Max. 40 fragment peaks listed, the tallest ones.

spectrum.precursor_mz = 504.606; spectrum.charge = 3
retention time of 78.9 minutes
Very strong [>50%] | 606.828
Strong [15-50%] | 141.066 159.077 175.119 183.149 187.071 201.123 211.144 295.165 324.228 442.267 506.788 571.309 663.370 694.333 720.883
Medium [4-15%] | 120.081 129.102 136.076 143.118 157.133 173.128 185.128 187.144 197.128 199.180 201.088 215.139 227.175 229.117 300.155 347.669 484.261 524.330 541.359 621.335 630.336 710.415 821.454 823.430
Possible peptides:
1. ADIAEEGVWPIRR (99%)
Mods: none
Molecular formula: C67H106N20O20
Calculated monoisotopic mass: 1510.7892 Da
Matched intensity: 68%
Backbone bonds with an ion: 8 of 12
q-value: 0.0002
Precursor neutral mass: 1510.796 Da
Fragment assignments: 157.133: int IA-CO; 159.077: a2; 175.119: y1; 183.149: int PI-CO; 185.128: int IA; 187.071: b2; 201.088: int AE; 201.123: int DI-CO; 211.144: int PI; 229.117: int DI; 300.155: b3; 442.267: y7++; 506.788: y8++; 524.330: y4-NH3; 541.359: y4; 571.309: y9++; 606.828: y10++; 663.370: y11++; 710.415: y5-NH3; 720.883: y12++

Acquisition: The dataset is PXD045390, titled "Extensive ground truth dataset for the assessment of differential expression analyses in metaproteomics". Proteolytic enzyme: trypsin. Instrument: Orbitrap Exploris 480; fragmentation: HCD.